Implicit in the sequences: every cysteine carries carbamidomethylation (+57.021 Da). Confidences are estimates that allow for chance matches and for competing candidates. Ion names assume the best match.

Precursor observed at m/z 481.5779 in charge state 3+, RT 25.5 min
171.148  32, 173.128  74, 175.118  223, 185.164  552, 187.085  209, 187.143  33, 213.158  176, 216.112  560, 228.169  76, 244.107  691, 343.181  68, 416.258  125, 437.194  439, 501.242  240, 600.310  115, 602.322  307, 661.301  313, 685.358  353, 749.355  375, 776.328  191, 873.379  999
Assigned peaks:
175.118	y1
661.301	y5
776.328	y6
873.379	y7
437.194	y7^2
501.242	y8^2
600.310	y10^2
244.107	b2
216.112	a2
228.169	int(VK)
Peptide matches:
1. GWVVKPDGEHYR [99%]
Mods: none
Monoisotopic mass: 1441.7102 Da
Precursor mass error: +1.1 ppm
Backbone bonds with an ion: 6 of 11

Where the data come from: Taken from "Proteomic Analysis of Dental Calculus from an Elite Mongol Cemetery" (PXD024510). Sample details: organism: Homo sapiens; material: dental calculus (archaeological); extract: SP3 protein extraction, trypsin digest. Proteins were subjected to digestion with trypsin. Instrument of acquisition: Q Exactive.